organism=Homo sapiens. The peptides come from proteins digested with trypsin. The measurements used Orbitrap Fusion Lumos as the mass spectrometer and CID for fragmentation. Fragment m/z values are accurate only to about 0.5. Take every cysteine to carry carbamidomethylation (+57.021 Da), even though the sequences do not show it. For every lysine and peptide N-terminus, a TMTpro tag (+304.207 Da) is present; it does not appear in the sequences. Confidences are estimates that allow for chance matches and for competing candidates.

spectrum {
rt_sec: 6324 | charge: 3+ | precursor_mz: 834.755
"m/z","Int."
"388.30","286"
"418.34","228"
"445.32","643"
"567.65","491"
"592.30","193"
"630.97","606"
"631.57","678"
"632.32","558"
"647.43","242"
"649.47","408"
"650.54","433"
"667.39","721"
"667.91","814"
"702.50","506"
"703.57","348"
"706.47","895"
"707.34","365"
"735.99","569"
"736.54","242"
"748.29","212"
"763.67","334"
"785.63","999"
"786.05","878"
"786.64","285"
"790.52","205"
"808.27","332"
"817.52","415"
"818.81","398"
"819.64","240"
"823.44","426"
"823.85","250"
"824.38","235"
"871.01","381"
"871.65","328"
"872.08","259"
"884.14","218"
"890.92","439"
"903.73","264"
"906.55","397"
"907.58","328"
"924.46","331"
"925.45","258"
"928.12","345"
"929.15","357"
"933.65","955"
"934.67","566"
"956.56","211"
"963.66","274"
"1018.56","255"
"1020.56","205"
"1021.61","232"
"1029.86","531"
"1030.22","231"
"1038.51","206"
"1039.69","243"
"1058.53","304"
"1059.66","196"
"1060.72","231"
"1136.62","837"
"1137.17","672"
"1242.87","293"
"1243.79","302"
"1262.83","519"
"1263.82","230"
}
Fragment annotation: 706.47 y(8), 667.39 b(12)++, 445.32 y(5), 1029.86 b(19)++, 1262.83 b(11), 702.50 b(5), 649.47 y(7), 906.55 b(7), 707.34 y(8) isotope, 924.46 y(10), 388.30 y(4), 963.66 b(8), 1263.82 b(11) isotope, 418.34 b(1), 1038.51 y(11), 592.30 y(6)
Candidates: {"IGGGIGFGGLEAMNSMGGFGGVGR": "confident"}
Modifications: only the fixed ones
Explained intensity: 26%
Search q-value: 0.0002
Species: Homo sapiens
Measured neutral mass: 2501.243 Da